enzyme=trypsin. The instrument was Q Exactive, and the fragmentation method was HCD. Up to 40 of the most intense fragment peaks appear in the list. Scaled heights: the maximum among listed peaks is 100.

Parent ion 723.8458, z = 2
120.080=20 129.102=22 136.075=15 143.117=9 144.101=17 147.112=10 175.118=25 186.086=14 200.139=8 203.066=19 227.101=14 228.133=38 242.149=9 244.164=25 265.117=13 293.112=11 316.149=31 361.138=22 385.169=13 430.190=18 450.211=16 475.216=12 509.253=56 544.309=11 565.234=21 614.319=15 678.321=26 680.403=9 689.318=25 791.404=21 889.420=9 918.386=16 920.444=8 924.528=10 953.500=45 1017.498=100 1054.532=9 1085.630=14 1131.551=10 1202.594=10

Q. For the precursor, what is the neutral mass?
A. Evaluating 2 × (m/z − 1.00728) gives 1445.677 Da.

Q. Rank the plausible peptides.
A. SDLNPELLDQM(ox)R 99%

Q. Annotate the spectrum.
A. 175.118: y1, 200.139: internal-LN-CO, 203.066: b2, 227.101: internal-PE, 228.133: internal-LN, 316.149: b3, 430.190: b4, 450.211: y3, 509.253: y8^2+, 565.234: y4, 614.319: y5-CH4SO, 678.321: y5, 791.404: y6, 920.444: y7, 953.500: y8-CH4SO, 1017.498: y8, 1131.551: y9

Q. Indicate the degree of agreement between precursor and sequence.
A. The theoretical m/z is 723.8483, which gives an error of -3.5 ppm.

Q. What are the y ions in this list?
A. y1, y3, y4, y5, y6, y7, y8 and y9.